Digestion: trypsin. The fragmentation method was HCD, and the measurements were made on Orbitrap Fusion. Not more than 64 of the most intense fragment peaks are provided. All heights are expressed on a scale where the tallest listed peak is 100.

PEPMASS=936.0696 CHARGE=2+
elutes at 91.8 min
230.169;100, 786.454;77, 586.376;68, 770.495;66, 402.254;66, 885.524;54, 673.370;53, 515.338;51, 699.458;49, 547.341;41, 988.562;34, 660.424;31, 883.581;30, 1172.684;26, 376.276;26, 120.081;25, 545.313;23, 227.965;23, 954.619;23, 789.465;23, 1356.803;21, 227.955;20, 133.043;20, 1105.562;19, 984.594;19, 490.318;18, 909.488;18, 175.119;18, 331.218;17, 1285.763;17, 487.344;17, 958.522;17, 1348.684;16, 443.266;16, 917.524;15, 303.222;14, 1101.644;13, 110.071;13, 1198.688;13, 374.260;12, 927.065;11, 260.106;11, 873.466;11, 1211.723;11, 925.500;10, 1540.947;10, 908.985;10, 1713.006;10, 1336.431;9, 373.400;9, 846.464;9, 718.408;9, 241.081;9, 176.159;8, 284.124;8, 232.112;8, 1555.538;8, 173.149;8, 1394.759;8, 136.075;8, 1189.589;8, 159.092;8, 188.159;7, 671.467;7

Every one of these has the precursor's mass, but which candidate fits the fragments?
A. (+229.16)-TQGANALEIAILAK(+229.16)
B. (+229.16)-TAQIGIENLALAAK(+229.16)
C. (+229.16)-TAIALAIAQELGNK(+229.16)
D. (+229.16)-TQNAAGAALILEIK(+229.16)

C, peptide (+229.16)-TAIALAIAQELGNK(+229.16).

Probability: 99%
Peak assignments: 230.169 cleaved tag; 586.376 b(4); 770.495 b(6); 402.254 b(2); 515.338 b(3); 699.458 b(5); 547.341 y(3); 988.562 y(7); 660.424 y(4); 883.581 b(7); 1172.684 y(9); 376.276 y(1); 954.619 b(8); 789.465 y(5); 1356.803 y(11); 490.318 y(2); 331.218 b(1); 1285.763 y(10); 487.344 a(3); 917.524 y(6); 303.222 a(1); 1101.644 y(8); 374.260 a(2); 927.065 p-H2O 2+; 1211.723 b(10); 671.467 a(5)